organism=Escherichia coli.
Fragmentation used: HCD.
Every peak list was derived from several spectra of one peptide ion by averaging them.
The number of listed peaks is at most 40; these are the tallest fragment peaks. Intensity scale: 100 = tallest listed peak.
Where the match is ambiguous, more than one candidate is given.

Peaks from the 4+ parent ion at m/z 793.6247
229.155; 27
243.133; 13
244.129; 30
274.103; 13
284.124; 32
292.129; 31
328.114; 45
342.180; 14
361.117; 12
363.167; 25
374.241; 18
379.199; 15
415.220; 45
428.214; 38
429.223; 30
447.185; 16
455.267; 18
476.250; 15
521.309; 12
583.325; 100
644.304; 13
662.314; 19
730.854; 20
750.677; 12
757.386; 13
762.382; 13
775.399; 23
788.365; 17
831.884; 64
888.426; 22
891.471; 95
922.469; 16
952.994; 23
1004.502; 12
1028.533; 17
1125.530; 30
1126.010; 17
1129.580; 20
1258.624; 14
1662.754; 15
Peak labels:
y4+: 374.241
y5+: 521.309
y8+: 891.471
y9+: 1028.533
y10+: 1129.580
y11+: 1258.624
y13++: 730.854
y14++: 788.365
y15+: 1662.754
y15++: 831.884
y16++: 888.426
y20+++: 750.677
b3+: 292.129
b4+: 363.167
b5+: 476.250
b7+: 662.314
b8+: 775.399
b9+: 922.469
y3-NH3+: 244.129
b7-H2O+: 644.304
b8-H2O+: 757.386
internal IE: 243.133
internal SDA: 274.103
internal PDD: 328.114
First choice: SGFAIEGLFPDDFISDAMETHPSWFIGGK [0.99]
Modifications: none; Order not shown by the fragments: S1-F3, E6-G7, P10-F13, A17-M18, P22-W24, I26-K29